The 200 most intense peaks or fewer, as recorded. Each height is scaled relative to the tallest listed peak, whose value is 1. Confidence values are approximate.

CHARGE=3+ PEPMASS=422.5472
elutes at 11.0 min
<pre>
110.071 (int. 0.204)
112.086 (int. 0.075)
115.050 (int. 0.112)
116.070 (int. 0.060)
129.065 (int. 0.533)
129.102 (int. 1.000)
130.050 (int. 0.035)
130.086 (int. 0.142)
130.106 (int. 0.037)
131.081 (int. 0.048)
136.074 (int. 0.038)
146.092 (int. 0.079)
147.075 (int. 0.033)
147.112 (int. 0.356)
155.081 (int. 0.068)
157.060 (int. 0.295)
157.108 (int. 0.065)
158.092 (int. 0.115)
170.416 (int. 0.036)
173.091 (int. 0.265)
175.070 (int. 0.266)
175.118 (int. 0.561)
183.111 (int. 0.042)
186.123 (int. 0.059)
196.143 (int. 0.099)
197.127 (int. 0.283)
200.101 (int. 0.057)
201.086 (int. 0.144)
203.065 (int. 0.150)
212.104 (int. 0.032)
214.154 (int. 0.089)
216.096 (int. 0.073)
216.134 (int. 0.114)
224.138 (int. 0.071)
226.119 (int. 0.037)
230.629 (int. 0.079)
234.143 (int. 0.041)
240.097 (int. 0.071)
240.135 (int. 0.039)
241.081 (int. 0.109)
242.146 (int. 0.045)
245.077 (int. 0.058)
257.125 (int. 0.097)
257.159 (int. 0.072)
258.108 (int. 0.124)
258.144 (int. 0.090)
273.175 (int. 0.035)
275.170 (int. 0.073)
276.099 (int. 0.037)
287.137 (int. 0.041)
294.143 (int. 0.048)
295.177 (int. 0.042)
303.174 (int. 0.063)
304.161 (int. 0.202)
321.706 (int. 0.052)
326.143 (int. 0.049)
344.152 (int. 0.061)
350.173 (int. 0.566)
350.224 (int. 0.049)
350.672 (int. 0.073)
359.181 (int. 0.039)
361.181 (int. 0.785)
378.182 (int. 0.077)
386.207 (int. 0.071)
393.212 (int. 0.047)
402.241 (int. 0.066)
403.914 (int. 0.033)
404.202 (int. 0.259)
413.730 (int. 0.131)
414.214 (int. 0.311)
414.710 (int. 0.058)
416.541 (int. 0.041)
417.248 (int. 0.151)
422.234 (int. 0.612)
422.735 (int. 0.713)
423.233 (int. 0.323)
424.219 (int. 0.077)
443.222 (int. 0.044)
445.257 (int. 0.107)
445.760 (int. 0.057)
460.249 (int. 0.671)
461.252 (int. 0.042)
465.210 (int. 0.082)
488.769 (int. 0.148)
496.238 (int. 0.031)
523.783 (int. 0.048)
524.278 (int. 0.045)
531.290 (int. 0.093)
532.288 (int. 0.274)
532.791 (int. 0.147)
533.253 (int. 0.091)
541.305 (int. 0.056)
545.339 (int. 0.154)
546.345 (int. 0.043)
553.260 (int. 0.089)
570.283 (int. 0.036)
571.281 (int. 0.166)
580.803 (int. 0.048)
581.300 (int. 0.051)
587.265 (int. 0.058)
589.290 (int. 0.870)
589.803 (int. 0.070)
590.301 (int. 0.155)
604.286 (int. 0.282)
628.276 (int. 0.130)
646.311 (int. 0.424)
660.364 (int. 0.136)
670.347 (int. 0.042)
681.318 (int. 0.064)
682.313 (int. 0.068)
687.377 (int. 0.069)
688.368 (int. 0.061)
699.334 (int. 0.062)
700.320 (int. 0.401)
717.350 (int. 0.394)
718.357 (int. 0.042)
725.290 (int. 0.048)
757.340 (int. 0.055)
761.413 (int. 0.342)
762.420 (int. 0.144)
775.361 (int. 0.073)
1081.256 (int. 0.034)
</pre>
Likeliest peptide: SDSSKTDKLER
Confidence: 99%
Modified residues: none; Formula: C50H88N16O22; Share of listed intensity explained: 19%; Bond coverage: 10 of 10; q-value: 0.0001; From protein: Nipped-B-like protein (NIPBL, Q6KC79); Location: 858-868; Protein's organism: Homo sapiens; Measured neutral mass: 1264.620 Da
Peak labels:
175.118: y1
761.413: y6
532.288: y9²⁺
175.070: a2
304.161: y2
545.339: y4
417.248: y3
203.065: b2
488.769: y8²⁺
532.791: y9²⁺+i
762.420: y6+i
660.364: y5
158.092: y1-NH3
445.257: y7²⁺
112.086: R-NH3 immonium
589.803: y10²⁺
157.108: y1-H2O
445.760: y7²⁺+i
581.300: y10-H2O²⁺+i
580.803: y10-H2O²⁺
546.345: y4+i
416.541: p-H2O³⁺
287.137: y2-NH3
273.175: y4²⁺

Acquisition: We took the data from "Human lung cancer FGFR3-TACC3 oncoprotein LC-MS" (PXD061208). Sample source (organism): Homo sapiens. Conditions of this sample: strain: A549; material: cell lysate immunoprecipitate; extract: anti-FLAG immunoprecipitation. The enzyme used for digestion was trypsin. Instrument and fragmentation method: Orbitrap Exploris 480, HCD.